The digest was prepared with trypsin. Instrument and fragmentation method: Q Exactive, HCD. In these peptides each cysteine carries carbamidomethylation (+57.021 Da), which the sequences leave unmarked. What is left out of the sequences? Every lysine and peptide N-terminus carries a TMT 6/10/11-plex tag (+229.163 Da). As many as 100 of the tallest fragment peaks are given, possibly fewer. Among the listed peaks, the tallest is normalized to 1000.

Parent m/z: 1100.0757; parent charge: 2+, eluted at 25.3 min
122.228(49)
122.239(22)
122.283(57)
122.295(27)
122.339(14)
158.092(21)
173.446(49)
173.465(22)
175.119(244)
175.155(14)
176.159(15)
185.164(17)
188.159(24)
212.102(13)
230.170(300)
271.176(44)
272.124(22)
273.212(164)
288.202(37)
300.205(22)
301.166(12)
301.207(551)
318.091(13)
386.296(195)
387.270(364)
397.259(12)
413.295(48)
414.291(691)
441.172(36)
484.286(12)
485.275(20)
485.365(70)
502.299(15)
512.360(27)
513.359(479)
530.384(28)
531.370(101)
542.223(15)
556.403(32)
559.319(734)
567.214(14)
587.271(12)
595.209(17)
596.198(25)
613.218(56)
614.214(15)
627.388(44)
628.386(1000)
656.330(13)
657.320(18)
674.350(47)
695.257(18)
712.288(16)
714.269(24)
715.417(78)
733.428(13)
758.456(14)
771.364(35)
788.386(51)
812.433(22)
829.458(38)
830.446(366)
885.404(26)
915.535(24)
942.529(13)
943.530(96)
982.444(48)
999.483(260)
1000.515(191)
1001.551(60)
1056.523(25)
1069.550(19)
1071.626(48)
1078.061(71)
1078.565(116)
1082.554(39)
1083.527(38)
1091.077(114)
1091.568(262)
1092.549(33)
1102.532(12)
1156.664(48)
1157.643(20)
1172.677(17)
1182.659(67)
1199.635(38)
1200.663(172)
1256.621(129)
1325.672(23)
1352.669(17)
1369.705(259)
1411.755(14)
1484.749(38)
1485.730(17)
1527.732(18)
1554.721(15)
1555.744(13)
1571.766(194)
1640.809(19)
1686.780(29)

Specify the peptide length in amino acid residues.
The peptide has 19 residues.

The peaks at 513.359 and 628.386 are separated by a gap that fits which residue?
The match is asparagine (N) with deamidation: gap 115.027, residue mass 115.027.

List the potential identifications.
AIVN[+0.9840]SDLGVTPNNDGDVIR
Estimated confidence: 0.99

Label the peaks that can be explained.
628.386 is b4 | 559.319 is y5 | 414.291 is b2 | 301.207 is b1 | 513.359 is b3 | 830.446 is b6 | 387.270 is y3 | 230.170 is intact tag | 1091.568 is p-NH3++ | 999.483 is y9 | 1369.705 is y13 | 175.119 is y1 | 386.296 is a2 | 1571.766 is y15 | 1200.663 is b10 | 273.212 is a1 | 1256.621 is y12 | 1091.077 is p-H2O++ | 943.530 is b7 | 715.417 is b5 | 485.365 is a3 | 1182.659 is b10-H2O | 613.218 is int(PNNDGD) | 788.386 is y7 | 674.350 is y6 | 271.176 is y2-NH3 | 288.202 is y2 | 441.172 is int(PNND) | 771.364 is y7-NH3 | 1686.780 is y16 | 885.404 is y8-NH3 | 915.535 is a7 | 272.124 is int(GDV) | 812.433 is b6-H2O | 158.092 is y1-NH3 | 485.275 is y4-NH3 | 657.320 is y6-NH3 | 1172.677 is a10 | 1352.669 is y13-NH3 | 502.299 is y4 | 1554.721 is y15-NH3 | 1411.755 is b12 | 212.102 is int(PN) | 318.091 is int(N[+0.9840]SD) | 656.330 is y6-H2O | 484.286 is y4-H2O

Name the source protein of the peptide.
Ribosome-recycling factor, chloroplastic (RRF, Q9M1X0), residues 171 to 189 (shared; other genes: 2).